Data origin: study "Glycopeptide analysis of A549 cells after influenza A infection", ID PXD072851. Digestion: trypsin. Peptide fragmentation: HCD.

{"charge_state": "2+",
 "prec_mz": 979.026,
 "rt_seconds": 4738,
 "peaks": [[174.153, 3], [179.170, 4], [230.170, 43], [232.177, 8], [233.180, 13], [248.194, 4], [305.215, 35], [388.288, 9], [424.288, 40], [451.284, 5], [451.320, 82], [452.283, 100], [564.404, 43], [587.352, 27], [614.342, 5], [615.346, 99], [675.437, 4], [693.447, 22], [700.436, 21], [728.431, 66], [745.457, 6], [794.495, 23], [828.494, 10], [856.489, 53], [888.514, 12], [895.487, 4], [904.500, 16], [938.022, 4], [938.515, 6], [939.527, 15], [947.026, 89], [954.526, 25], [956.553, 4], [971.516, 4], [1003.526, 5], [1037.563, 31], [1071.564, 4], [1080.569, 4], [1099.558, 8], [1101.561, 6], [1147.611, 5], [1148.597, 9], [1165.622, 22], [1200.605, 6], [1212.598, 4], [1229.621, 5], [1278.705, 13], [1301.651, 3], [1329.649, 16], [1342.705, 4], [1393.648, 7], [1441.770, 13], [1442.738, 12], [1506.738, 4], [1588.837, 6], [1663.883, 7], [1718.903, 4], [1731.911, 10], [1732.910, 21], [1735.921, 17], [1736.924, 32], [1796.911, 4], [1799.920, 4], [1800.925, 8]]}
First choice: (tmtpro)-FYIQM(ox)C(cam)TELK(tmtpro) 0.50; alternatively (tmtpro)-FYIQM(ox)C(cam)TEIK(tmtpro) 0.50
The I/L forms fit the peaks equally well.
Observed mass: 1956.037 Da
Explained peaks, assuming the first: 305.215 is cleaved tag, 424.288 is a1, 451.320 is y1, 452.283 is b1, 564.404 is y2, 587.352 is a2, 615.346 is b2, 675.437 is y3-18, 693.447 is y3, 700.436 is a3, 728.431 is b3, 794.495 is y4, 828.494 is a4, 856.489 is b4, 939.527 is b5-64, 947.026 is parent-64^2, 954.526 is y5, 1003.526 is b5, 1037.563 is y6-64, 1099.558 is b6-64, 1101.561 is y6, 1165.622 is y7-64, 1200.605 is b7-64, 1212.598 is y7-17, 1229.621 is y7, 1278.705 is y8-64, 1329.649 is b8-64, 1342.705 is y8, 1393.648 is b8, 1441.770 is y9-64, 1442.738 is b9-64, 1506.738 is b9